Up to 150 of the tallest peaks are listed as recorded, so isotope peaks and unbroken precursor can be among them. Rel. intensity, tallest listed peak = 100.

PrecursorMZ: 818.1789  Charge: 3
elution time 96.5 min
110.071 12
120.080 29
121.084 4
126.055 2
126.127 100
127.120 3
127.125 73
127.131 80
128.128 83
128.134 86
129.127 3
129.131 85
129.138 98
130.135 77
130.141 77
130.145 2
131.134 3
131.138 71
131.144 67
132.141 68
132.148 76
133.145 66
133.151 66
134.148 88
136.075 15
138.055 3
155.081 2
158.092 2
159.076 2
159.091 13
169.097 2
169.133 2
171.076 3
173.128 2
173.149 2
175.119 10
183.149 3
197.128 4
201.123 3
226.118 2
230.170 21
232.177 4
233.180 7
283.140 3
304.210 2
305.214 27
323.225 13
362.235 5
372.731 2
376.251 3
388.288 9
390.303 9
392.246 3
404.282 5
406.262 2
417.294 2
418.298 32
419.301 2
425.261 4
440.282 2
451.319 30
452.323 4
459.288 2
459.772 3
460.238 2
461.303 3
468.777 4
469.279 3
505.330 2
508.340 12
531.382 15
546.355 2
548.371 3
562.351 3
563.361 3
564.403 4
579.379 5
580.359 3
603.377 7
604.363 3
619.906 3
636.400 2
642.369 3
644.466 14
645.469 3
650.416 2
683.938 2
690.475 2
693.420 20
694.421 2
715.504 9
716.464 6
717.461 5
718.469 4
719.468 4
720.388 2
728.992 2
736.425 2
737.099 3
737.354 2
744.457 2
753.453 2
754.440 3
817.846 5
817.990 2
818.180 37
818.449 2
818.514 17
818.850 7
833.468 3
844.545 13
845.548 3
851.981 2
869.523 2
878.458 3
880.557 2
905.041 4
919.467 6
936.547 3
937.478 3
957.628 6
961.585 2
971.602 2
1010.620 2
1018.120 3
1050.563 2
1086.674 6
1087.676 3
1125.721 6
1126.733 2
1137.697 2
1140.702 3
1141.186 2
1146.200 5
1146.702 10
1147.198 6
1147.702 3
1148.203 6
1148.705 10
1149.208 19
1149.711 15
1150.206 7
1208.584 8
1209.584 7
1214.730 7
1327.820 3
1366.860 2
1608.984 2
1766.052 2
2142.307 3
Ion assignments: reporter ion at 126.13 | reporter ion at 129.14 | reporter ion at 134.15 | reporter ion at 128.13 | reporter ion at 129.13 | reporter ion at 128.13 | reporter ion at 127.13 | reporter ion at 130.14 | reporter ion at 130.14 | reporter ion at 132.15 | reporter ion at 127.13 | reporter ion at 131.14 | reporter ion at 132.14 | reporter ion at 131.14 | reporter ion at 133.15 | reporter ion at 133.15 | precursor³⁺ at 818.18 | b1 at 418.30 | y1 at 451.32 | cleaved tag at 305.21 | y4 at 693.42 | precursor³⁺ isotope at 818.51 | b2 at 531.38 | b3 at 644.47 | b5 at 844.55 | y2 at 508.34 | a1 at 390.30 | b4 at 715.50 | precursor³⁺ 2nd isotope at 818.85 | b8 at 1214.73 | b6 at 957.63 | b7 at 1086.67 | y5 at 1125.72 | y1 isotope at 452.32 | y11²⁺ at 905.04 | y13²⁺ at 1018.12 | b7 isotope at 1087.68 | y5²⁺ at 563.36 | reporter ion at 131.13 | y6²⁺ at 619.91 | reporter ion at 129.13 | reporter ion at 127.12 | b9 at 1327.82 | b3 isotope at 645.47 | b5 isotope at 845.55 | reporter ion at 130.15 | b1 isotope at 419.30 | y7²⁺ at 683.94 | y3 at 636.40 | y5 isotope at 1126.73 | y10²⁺ at 869.52 | y9 at 1608.98 | y12²⁺ at 961.59 | y4 isotope at 694.42 | y7 at 1366.86 | b10²⁺ at 880.56
Peptide candidates:
1. [TMTpro]-ILLAELEQLK[TMTpro]GQGK[TMTpro]	very high
Modified residues: a TMTpro tag on the N-terminus, a TMTpro tag on K10 and a TMTpro tag on K14
Error: -4.0 ppm
Share of listed intensity explained: 78%
Backbone bonds with an ion: 13 of 13
From protein: Vimentin (VIM, P08670)
Neutral mass: 2451.515 Da
Stretches of unproven order: none

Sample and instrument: Species of origin: Homo sapiens. The proteins underwent trypsin digestion. Instrument and fragmentation method: Orbitrap Exploris 480, HCD.